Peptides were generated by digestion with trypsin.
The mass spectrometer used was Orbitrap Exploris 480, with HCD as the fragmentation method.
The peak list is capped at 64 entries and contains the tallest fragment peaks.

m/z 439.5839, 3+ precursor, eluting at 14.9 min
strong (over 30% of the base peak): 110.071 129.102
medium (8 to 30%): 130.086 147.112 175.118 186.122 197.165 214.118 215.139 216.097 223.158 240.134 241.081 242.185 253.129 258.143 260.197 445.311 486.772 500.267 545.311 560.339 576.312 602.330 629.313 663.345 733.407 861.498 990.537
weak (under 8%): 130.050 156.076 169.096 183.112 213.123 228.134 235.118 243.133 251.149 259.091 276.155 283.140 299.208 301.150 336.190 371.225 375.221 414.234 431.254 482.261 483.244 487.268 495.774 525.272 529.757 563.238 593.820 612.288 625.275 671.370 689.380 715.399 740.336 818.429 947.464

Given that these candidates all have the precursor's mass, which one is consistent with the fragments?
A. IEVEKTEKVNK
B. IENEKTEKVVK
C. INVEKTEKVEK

C, i.e. INVEKTEKVEK.

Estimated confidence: 99%
Assignments: {"129.102": "y1-18", "130.086": "y1-17", "147.112": "y1", "228.134": "b2", "258.143": "y2-18", "276.155": "y2", "299.208": "a3", "375.221": "y3", "431.254": "y7^2", "486.772": "y8-18^2", "487.268": "y8-17^2", "495.774": "y8^2", "545.311": "y9^2", "593.820": "y10-17^2", "602.330": "y10^2", "715.399": "y6-18", "733.407": "y6", "861.498": "y7", "990.537": "y8"}
Likely also present: KLEEEEDGKLK [z=3] - b2 242.185, y2 260.197, b3 371.225, y4 445.311, b4 500.267, y5 560.339, b5 629.313, y6 689.380, y8 947.464